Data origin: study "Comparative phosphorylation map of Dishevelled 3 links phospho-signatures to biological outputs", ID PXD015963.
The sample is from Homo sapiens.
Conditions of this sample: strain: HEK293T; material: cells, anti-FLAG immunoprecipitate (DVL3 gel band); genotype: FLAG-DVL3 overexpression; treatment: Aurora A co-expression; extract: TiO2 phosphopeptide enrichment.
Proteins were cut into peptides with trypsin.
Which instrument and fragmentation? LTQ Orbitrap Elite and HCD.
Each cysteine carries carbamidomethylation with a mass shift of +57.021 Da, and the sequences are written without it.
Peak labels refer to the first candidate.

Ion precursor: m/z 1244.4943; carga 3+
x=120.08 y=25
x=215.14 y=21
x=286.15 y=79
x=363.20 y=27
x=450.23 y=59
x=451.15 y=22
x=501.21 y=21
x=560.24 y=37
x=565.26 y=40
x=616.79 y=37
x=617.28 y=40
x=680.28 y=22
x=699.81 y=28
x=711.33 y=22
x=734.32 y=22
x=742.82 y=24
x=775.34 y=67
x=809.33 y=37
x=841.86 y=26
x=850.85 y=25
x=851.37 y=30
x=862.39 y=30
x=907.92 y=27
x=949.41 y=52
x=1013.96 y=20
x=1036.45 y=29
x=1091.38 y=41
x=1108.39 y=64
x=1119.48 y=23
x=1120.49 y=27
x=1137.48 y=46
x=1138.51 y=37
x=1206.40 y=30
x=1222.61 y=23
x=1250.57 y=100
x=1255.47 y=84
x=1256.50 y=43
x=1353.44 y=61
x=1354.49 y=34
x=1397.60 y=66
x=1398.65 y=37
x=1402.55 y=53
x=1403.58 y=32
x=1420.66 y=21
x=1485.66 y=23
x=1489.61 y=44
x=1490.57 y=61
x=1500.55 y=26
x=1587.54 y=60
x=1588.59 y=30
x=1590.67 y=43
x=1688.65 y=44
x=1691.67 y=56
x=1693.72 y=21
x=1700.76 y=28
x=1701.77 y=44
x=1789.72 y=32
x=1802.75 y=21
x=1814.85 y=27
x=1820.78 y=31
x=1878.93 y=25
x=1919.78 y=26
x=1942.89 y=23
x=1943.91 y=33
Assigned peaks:
| m/z | ion |
|---|---|
| 363.20 | y3 +TSR |
| 450.23 | y4 +S |
| 565.26 | y5 +D |
| 680.28 | y6 +D |
| 809.33 | y7 +E |
| 1353.44 | y11 |
| 1500.55 | y12 +F |
| 1587.54 | y13 +S |
| 286.15 | b2 +RE |
| 775.34 | b7 |
| 949.41 | b9 +SS |
| 1036.45 | b10 +S |
| 1137.48 | b11 +T |
| 1250.57 | b12 +L |
| 1397.60 | b13 +M(+15.99) |
| 742.82 | b14(2+) +S |
| 850.85 | b16(2+) +SE |
| 1108.39 | y10-98 |
| 1255.47 | y11-98 |
| 1402.55 | y12-98 |
| 1691.67 | y15-98 |
| 1119.48 | b11-18 |
| 560.24 | b11-18(2+) |
| 616.79 | b12-18(2+) |
| 617.28 | b12-17(2+) |
| 841.86 | b16-18(2+) |
| 215.14 | TL internal |
| 451.15 | M(+15.99)SSE internal |
| 120.08 | F immonium |
| 1120.49 | b11-18+i |
Match: REPGGYDSSSTLM(+15.99)SSELETTSFFDS(+79.97)DEDDSTSR 0.99
PTMs: oxidation on M13 and phosphorylation on S25
Formula: C148H224N39O70PS
Precursor error: -0.4 ppm
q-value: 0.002
Observed mass: 3730.461 Da